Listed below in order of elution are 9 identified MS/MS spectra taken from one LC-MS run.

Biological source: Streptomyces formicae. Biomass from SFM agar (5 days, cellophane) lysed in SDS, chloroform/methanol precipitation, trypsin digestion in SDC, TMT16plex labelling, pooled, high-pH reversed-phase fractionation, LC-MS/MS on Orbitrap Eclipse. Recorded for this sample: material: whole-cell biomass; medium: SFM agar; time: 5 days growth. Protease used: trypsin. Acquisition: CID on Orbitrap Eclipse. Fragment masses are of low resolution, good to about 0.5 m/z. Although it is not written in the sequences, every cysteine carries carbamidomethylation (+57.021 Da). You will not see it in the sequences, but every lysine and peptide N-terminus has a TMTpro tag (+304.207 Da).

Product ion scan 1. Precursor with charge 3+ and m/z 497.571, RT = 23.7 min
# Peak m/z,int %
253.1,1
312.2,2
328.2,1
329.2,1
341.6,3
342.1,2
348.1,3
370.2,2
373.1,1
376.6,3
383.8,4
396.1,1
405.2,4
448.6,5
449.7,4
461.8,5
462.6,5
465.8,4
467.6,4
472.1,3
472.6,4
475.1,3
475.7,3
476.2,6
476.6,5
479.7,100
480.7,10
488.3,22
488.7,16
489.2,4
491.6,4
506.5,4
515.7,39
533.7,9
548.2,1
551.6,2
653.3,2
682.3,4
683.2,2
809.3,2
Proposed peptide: QDM(ox)GGPASDHR (90%)
Peak annotations: 682.3 is y(6) | 472.1 is y(9)++ | 341.6 is y(6)++ | 683.2 is y(6) M+1

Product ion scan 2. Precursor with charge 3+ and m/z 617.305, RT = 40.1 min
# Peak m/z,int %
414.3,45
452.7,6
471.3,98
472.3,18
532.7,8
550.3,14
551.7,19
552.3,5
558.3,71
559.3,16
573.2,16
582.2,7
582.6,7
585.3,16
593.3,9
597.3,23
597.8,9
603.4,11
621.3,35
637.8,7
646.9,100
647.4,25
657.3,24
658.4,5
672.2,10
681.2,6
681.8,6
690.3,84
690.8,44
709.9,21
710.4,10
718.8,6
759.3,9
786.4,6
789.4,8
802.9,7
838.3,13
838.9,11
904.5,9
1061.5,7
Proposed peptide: GSTAPADCEVSGPAAR (99%)
Peak annotations: 646.9 is b(10)++ | 471.3 is y(5) | 690.3 is b(11)++ | 558.3 is y(6) | 414.3 is y(4) | 621.3 is b(4) | 657.3 is y(7) | 597.3 is b(9)++ | 709.9 is b(12)-H2O++ | 472.3 is y(5) M+1 | 559.3 is y(6) M+1 | 550.3 is b(3) | 838.3 is b(15)++ | 603.4 is b(4)-H2O | 904.5 is b(7) | 789.4 is b(6) | 532.7 is b(8)++ | 802.9 is b(14)++ | 637.8 is b(10)-H2O++ | 1061.5 is y(10) | 786.4 is y(8) | 681.2 is b(11)-H2O++ | 718.8 is b(12)++ | 452.7 is b(7)++ | 658.4 is y(7) M+1

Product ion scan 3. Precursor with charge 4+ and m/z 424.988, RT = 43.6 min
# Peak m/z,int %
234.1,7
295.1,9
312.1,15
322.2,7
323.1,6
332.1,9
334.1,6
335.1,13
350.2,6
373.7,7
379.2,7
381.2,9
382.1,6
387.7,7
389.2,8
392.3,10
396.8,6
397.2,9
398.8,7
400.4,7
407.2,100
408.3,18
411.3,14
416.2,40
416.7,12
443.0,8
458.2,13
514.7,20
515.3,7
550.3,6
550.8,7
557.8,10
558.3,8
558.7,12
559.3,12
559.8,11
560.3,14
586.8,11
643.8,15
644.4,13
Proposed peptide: HRPGYISGNVHR (99%)
Peak annotations: 514.7 is b(6)++ | 643.8 is b(9)++ | 312.1 is y(2) | 411.3 is y(3) | 458.2 is b(5)++ | 335.1 is y(6)++ or y(9)+++ | 558.7 is b(7)++ | 586.8 is b(8)++ | 295.1 is y(2)-NH3 | 550.3 is y(10)++

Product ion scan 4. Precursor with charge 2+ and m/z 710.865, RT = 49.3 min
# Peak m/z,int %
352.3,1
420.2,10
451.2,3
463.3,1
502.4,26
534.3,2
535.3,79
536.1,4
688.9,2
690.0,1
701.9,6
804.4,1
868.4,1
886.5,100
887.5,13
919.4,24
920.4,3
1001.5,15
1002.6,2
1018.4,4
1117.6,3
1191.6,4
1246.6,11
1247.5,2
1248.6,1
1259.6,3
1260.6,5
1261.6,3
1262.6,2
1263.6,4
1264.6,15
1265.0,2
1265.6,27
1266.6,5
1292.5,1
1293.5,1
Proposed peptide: DDPATDVVER (99%)
Peak annotations: 886.5 is y(8) | 535.3 is b(2) | 502.4 is y(4) | 919.4 is b(6) | 1001.5 is y(9) | 887.5 is y(8) M+1 | 1246.6 is b(9) | 420.2 is b(1) | 701.9 is precursor-H2O++ | 536.1 is b(2) M+1 | 1018.4 is b(7) | 920.4 is b(6) M+1 | 1117.6 is b(8) | 1247.5 is b(9) M+1 | 1002.6 is y(9) M+1 | 804.4 is b(5) | 868.4 is y(8)-H2O

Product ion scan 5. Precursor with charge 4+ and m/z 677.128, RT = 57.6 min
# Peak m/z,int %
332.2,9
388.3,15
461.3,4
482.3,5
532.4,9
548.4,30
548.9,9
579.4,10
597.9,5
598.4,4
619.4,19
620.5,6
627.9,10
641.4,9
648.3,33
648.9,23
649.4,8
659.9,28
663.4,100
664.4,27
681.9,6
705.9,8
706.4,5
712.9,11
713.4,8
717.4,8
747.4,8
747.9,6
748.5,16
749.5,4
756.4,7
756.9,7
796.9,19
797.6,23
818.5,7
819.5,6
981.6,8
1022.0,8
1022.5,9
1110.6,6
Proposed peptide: QGNITYENAESVKPDK (99%)
Peak annotations: 663.4 is y(3) | 648.3 is b(9)++ | 548.4 is y(4)++ or y(2)-H2O | 664.4 is y(3) M+1 | 796.9 is b(12)-H2O++ | 712.9 is b(10)++ | 1022.5 is b(13)++ | 332.2 is y(3)++ | 641.4 is y(6)++ | 705.9 is y(7)++ | 717.4 is b(4) | 981.6 is b(6) | 747.4 is b(11)-H2O++ | 818.5 is b(5) | 756.4 is b(11)++ | 1110.6 is b(7) | 597.9 is y(5)++

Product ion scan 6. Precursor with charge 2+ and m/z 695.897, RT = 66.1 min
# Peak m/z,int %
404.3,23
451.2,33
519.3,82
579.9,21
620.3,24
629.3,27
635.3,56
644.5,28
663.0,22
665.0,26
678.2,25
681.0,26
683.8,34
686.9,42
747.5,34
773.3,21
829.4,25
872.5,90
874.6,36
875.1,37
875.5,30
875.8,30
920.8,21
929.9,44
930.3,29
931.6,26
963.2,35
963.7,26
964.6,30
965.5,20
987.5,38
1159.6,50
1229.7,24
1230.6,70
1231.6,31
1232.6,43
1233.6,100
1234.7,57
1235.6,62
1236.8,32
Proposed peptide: VDVEIAVEGR (99%)
Peak annotations: 872.5 is y(8) | 519.3 is b(2) | 1159.6 is b(8) | 686.9 is precursor-H2O++ | 987.5 is y(9) | 747.5 is b(4) | 644.5 is y(6) | 404.3 is b(1) | 773.3 is y(7)

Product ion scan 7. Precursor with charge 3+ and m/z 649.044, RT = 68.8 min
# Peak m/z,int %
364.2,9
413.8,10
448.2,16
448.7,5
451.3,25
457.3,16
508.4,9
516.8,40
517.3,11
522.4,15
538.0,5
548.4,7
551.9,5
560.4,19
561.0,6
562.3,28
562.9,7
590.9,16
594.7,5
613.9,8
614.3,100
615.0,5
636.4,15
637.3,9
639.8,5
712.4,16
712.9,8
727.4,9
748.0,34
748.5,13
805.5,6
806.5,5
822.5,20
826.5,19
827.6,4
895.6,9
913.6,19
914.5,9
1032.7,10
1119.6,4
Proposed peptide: HWVVSPIGENAK (99%)
Peak annotations: 516.8 is y(7)++ | 748.0 is b(11)++ | 562.3 is b(7)++ | 451.3 is y(1) | 822.5 is y(5) | 826.5 is b(4) | 913.6 is b(5) | 560.4 is y(8)++ | 457.3 is b(5)++ | 590.9 is b(8)++ | 712.4 is b(10)++ | 522.4 is y(2) | 636.4 is y(3) | 413.8 is b(4)++ | 1032.7 is y(7) | 364.2 is b(3)++ | 727.4 is b(3) | 895.6 is b(5)-H2O | 914.5 is b(5) M+1 | 805.5 is y(5)-NH3 | 1119.6 is y(8) | 827.6 is b(4) M+1

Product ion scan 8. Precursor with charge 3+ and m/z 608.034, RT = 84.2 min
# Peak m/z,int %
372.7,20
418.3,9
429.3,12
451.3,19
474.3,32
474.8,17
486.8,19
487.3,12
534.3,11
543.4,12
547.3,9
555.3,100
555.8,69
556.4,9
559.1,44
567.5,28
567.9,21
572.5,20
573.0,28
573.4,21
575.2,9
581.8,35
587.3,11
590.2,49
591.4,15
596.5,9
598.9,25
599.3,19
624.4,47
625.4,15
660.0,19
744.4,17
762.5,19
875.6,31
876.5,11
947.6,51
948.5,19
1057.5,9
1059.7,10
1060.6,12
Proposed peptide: GLTVSLPLLPGHGTR (90%)
Peak annotations: 947.6 is y(9) | 624.4 is y(6) | 474.3 is y(9)++ | 875.6 is b(6) | 486.8 is b(7)++ | 948.5 is y(9) M+1 | 762.5 is b(5) | 744.4 is b(5)-H2O | 625.4 is y(6) M+1 | 543.4 is b(8)++ | 1060.6 is y(10) | 876.5 is b(6) M+1

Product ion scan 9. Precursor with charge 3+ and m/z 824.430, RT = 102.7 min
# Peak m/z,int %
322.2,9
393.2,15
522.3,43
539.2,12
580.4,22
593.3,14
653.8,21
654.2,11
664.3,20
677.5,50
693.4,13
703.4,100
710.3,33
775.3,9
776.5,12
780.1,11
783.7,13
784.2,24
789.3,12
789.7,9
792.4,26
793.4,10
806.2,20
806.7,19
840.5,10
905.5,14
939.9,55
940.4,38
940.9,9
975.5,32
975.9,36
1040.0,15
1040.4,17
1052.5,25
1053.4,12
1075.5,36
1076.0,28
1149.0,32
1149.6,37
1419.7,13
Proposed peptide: ATIGETEANDIFLQAAEAFR (90%)
Peak annotations: 939.9 is b(15)++ | 522.3 is y(4) | 1075.5 is b(18)++ | 975.9 is b(16)++ | 710.3 is b(11)++ | 1149.0 is b(19)++ | 792.4 is y(7) | 1052.5 is y(9) | 784.2 is b(12)++ | 653.8 is b(10)++ | 664.3 is y(6) | 393.2 is y(3) | 593.3 is y(5) | 905.5 is y(8) | 1419.7 is b(11) | 1053.4 is y(9) M+1 | 776.5 is b(5) | 840.5 is b(13)++ | 793.4 is y(7) M+1 | 322.2 is y(2)